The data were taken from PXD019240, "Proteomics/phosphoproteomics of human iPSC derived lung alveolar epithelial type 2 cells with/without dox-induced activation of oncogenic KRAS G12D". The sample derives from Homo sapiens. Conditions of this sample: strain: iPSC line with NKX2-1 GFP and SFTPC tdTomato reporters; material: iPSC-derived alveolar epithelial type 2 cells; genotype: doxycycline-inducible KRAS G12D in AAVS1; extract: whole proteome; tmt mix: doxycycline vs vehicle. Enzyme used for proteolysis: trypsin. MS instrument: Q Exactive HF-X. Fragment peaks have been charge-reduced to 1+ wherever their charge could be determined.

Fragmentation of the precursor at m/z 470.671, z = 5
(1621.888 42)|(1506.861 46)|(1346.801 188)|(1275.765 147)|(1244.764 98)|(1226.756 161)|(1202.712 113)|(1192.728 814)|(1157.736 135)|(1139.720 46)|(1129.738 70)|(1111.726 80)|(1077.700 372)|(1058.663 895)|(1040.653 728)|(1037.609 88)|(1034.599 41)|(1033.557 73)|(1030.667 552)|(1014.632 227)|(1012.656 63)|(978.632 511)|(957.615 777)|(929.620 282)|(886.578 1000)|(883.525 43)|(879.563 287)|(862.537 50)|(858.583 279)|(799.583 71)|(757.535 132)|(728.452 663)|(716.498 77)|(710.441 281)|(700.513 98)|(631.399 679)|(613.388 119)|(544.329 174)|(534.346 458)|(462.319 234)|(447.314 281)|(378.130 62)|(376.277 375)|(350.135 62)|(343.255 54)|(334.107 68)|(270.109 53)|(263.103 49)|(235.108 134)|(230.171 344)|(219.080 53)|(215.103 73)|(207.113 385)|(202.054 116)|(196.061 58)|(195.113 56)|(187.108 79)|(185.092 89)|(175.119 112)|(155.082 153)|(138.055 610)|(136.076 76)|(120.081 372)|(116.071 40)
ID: [TMT6plex]-LK[TMT6plex]GEATVSFDDPPSAK[TMT6plex]
ID confidence: almost certain
Elemental formula: C97[13C]12H176N21[15N]3O32; Calculated monoisotopic mass: 2348.3196 Da; Matched intensity: 67%; Bond coverage: 14 of 15; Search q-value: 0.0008; From protein: RNA-binding protein FUS (FUS, P35637); Observed mass: 2348.319 Da
Marked peaks:
| m/z | ion |
|---|---|
| 886.578 | b4 |
| 1058.663 | b6 |
| 957.615 | b5 |
| 1040.653 | b6-H2O |
| 631.399 | y4 |
| 728.452 | y5 |
| 1030.667 | a6 |
| 534.346 | y3 |
| 207.113 | int SF-CO |
| 376.277 | y1 |
| 120.081 | imm. F |
| 230.171 | intact tag |
| 929.620 | a5 |
| 710.441 | y5-H2O |
| 447.314 | y2 |
| 858.583 | a4 |
| 544.329 | int K[TMT6plex]GE |
| 1226.756 | b8-H2O |
| 1157.736 | b7 |
| 235.108 | int SF |
| 757.535 | b3 |
| 613.388 | y4-H2O |
| 1244.764 | b8 |
| 700.513 | b2 |
| 185.092 | int PS |
| 187.108 | int VS |
| 1129.738 | a7 |
| 350.135 | int SFD |
| 378.130 | int FDD |
| 195.113 | int PP |
| 343.255 | b1 |
| 263.103 | int FD |
| 1506.861 | b10 |
| 1139.720 | b7-H2O |
| 1621.888 | b11 |